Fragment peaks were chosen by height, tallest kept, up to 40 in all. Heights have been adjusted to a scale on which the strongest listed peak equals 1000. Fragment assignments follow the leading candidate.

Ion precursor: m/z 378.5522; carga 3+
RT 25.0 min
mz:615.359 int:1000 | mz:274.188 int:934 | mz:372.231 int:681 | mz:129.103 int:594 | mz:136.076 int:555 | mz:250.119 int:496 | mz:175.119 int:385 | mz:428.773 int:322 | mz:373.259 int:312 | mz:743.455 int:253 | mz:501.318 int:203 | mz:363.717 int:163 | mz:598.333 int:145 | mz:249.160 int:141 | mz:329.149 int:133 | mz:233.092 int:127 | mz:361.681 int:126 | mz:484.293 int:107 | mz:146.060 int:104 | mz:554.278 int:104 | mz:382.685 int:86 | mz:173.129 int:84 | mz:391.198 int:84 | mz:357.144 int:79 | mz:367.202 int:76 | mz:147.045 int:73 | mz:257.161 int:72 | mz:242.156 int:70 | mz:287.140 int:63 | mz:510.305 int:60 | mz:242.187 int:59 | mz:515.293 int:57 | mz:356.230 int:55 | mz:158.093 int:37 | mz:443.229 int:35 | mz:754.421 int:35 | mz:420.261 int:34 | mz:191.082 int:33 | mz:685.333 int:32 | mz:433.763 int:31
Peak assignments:
- 175.119: y1 +R
- 274.188: y2 +V
- 373.259: y3 +V
- 501.318: y4 +Q
- 615.359: y5 +N
- 743.455: y6 +K
- 372.231: y6 2+
- 428.773: y7 2+ +I
- 510.305: y8 2+ +Y
- 391.198: b3 +NYI
- 158.093: y1-NH3
- 257.161: y2-NH3
- 356.230: y3-NH3
- 484.293: y4-NH3
- 598.333: y5-NH3
- 363.717: y6-NH3 2+
- 420.261: y7-NH3 2+
- 250.119: a2
- 242.187: internal IK
- 136.076: imm(Y)
Candidate sequences:
1. NYIKNQVVR | confident, 99%
Molecular formula: C50H84N16O14 | Precursor mass error: -0.5 ppm | Bond coverage: 8 of 8 | Organism: Homo sapiens

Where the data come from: Origin (species): Homo sapiens. Protein digestion was performed with trypsin. Fragmentation was carried out by HCD.